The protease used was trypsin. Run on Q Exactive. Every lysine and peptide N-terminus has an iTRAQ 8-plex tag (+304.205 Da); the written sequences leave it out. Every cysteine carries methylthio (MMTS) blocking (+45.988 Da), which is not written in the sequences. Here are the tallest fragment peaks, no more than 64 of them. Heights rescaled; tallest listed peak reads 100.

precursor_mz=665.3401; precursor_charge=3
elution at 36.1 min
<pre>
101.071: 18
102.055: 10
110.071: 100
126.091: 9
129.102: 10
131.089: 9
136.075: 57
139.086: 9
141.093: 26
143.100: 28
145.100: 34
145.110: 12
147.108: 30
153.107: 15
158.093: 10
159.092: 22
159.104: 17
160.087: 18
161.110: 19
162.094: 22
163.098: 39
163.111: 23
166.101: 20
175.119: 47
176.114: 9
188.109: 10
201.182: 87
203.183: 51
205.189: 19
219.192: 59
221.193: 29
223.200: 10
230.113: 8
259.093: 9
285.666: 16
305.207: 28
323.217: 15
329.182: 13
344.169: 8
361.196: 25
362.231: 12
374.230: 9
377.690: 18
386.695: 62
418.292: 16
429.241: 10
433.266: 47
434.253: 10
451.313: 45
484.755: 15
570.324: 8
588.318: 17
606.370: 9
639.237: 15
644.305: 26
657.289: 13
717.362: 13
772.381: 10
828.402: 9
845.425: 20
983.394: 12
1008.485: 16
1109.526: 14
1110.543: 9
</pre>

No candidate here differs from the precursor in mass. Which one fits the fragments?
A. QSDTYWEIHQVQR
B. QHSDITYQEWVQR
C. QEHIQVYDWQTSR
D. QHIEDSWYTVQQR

Option B, QHSDITYQEWVQR. Matched fragment ions of the b and y series: 2 for A, 12 for B, 2 for C and 4 for D.

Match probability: 99%
Fragment assignments: 175.119 = y1 | 588.318 = y4 | 717.362 = y5 | 845.425 = y6 | 1008.485 = y7 | 1109.526 = y8 | 433.266 = b1 | 570.324 = b2 | 285.666 = b2^2 | 329.182 = b3^2 | 772.381 = b4 | 386.695 = b4^2 | 158.093 = y1-17 | 828.402 = y6-17 | 377.690 = b4-18^2 | 484.755 = b6-18^2 | 101.071 = Imm-Q | 102.055 = Imm-E | 110.071 = Imm-H | 136.075 = Imm-Y | 159.092 = Imm-W | 305.207 = intact tag